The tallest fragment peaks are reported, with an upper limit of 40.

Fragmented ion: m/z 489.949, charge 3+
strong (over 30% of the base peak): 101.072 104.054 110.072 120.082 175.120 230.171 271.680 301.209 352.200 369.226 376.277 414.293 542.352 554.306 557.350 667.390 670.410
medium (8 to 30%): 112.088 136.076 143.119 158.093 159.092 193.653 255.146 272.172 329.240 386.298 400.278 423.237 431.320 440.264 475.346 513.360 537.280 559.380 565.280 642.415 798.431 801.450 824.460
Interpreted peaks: 175.120 (y1+ +R), 272.172 (y2+ +P), 369.226 (y3+ +P), 440.264 (y4+ +A), 554.306 (y5+ +N), 667.390 (y6+ +L), 798.431 (y7+ +M), 301.209 (b1+ +[TMT6plex]-A), 414.293 (b2+ +I), 542.352 (b3+ +Q), 670.410 (b4+ +Q), 801.450 (b5+ +M), 158.093 (y1-NH3+), 255.146 (y2-NH3+), 352.200 (y3-NH3+), 423.237 (y4-NH3+), 537.280 (y5-NH3+), 386.298 (a2+), 642.415 (a4+), 101.072 (imm(Q)), 104.054 (imm(M)), 112.088 (imm(R-NH3)), 230.171 (whole tag)
Call: [TMT6plex]-AIQQMLNAPPR
Confidence in the match: 0.99
Modifications: a TMT 6/10/11-plex tag on the N-terminus
Theoretical neutral mass: 1466.8231 Da
Explained intensity: 70%
Bond coverage: 10 of 10
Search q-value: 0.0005
From protein: Translation initiation factor IF-2 (infB, Q0K9B9)
Species: Cupriavidus necator
Order not fixed by the main ion series: none

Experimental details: The sample analysed here came from Cupriavidus necator H16. Peptides were produced with trypsin as the protease. Source instrument: Q Exactive. Peaks come from MaxQuant's processed lists, in which most multiply charged fragments are given as 1+.